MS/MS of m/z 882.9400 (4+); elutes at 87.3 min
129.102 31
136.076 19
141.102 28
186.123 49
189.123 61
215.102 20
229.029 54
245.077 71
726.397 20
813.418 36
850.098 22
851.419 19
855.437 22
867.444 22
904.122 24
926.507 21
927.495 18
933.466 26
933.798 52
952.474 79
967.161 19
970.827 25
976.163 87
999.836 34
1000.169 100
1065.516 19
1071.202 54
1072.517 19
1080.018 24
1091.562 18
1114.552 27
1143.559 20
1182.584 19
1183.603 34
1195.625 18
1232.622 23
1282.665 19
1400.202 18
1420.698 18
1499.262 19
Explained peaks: 189.12 (y2 +LG), 186.12 (b1 +[Carbamidomethyl]-K), 726.40 (b6), 813.42 (b7 +S), 926.51 (b8 +L), 1183.60 (b10 +QE), 1282.67 (b11 +V), 1182.58 (b20++), 855.44 (b22+++ +VT), 933.47 (b24+++ +YA), 952.47 (b25+++ +G), 976.16 (b26+++ +A), 1499.26 (b27++ +A), 999.84 (b27+++), 1071.20 (b29+++ +VD), 867.44 (b15-H2O++), 215.10 (int. VD), 245.08 (int. DE), 136.08 (immonium Y), 933.80 (b24+++ iso1), 1000.17 (b27+++ iso1)
Peptide: [Carbamidomethyl]-KWSGPLSLQEVDEQPQHPLHVTYAGAAVDELG
Estimated probability: 25%
Not ruled out: K[Carbamidomethyl]WSGPLSLQEVDEQPQHPLHVTYAGAAVDELG 10%

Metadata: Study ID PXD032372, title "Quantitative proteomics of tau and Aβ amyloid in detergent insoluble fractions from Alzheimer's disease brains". This sample is of Homo sapiens origin. Sample details: material: frontal cortex; clinical group: Alzheimer's disease. The digesting enzyme was Lys-N. Fragmentation was carried out by HCD, with Orbitrap Eclipse as the instrument.